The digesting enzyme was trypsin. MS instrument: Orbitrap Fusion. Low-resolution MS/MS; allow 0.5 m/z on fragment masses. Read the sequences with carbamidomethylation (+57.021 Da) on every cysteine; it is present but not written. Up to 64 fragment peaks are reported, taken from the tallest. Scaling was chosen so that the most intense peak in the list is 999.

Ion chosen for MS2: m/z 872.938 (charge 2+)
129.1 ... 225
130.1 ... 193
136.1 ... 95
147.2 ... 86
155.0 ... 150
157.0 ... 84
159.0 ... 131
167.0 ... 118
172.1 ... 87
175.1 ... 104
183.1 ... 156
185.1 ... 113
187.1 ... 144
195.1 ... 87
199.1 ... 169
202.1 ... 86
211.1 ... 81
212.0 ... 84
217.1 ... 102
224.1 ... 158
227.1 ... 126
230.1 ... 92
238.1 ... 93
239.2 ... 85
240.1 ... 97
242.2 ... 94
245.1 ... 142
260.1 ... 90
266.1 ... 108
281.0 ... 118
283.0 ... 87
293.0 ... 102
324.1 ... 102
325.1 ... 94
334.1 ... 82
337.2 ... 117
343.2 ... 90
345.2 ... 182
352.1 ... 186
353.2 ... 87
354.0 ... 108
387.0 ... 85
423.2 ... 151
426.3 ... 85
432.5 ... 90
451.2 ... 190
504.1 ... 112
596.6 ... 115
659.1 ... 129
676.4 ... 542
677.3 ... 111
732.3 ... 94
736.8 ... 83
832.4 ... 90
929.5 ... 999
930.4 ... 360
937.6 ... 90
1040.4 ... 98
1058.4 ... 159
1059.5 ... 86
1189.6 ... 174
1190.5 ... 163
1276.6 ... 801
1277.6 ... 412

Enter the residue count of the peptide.
Its length is 18 residues.

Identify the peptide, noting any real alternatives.
- AGGPSVSMEPGVPFSIGR | high

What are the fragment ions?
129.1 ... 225 [b2]
130.1 ... 193 [n/a]
136.1 ... 95 [n/a]
147.2 ... 86 [n/a]
155.0 ... 150 [n/a]
157.0 ... 84 [y1-H2O]
159.0 ... 131 [n/a]
167.0 ... 118 [n/a]
172.1 ... 87 [n/a]
175.1 ... 104 [y1]
183.1 ... 156 [n/a]
185.1 ... 113 [n/a]
187.1 ... 144 [n/a]
195.1 ... 87 [n/a]
199.1 ... 169 [n/a]
202.1 ... 86 [n/a]
211.1 ... 81 [n/a]
212.0 ... 84 [n/a]
217.1 ... 102 [n/a]
224.1 ... 158 [n/a]
227.1 ... 126 [n/a]
230.1 ... 92 [n/a]
238.1 ... 93 [n/a]
239.2 ... 85 [n/a]
240.1 ... 97 [n/a]
242.2 ... 94 [n/a]
245.1 ... 142 [n/a]
260.1 ... 90 [n/a]
266.1 ... 108 [n/a]
281.0 ... 118 [n/a]
283.0 ... 87 [b4]
293.0 ... 102 [n/a]
324.1 ... 102 [n/a]
325.1 ... 94 [n/a]
334.1 ... 82 [n/a]
337.2 ... 117 [n/a]
343.2 ... 90 [n/a]
345.2 ... 182 [y3]
352.1 ... 186 [b5-H2O]
353.2 ... 87 [n/a]
354.0 ... 108 [n/a]
387.0 ... 85 [n/a]
423.2 ... 151 [n/a]
426.3 ... 85 [n/a]
432.5 ... 90 [n/a]
451.2 ... 190 [b6-H2O]
504.1 ... 112 [n/a]
596.6 ... 115 [n/a]
659.1 ... 129 [n/a]
676.4 ... 542 [y6]
677.3 ... 111 [y6 13C]
732.3 ... 94 [n/a]
736.8 ... 83 [n/a]
832.4 ... 90 [y8]
929.5 ... 999 [y9]
930.4 ... 360 [y9 13C]
937.6 ... 90 [n/a]
1040.4 ... 98 [n/a]
1058.4 ... 159 [y10]
1059.5 ... 86 [y10 13C]
1189.6 ... 174 [y11]
1190.5 ... 163 [y11 13C]
1276.6 ... 801 [y12]
1277.6 ... 412 [y12 13C]

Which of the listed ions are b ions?
b2 and b4.

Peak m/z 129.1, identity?
That's b2 at m/z 129.1, in other words the first 2 residues (AG), charge 1+.

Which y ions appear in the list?
y1, y3, y6, y8, y9, y10, y11 and y12.

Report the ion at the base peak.
That's y9 at m/z 929.5, in other words the last 9 residues (PGVPFSIGR), charge 1+.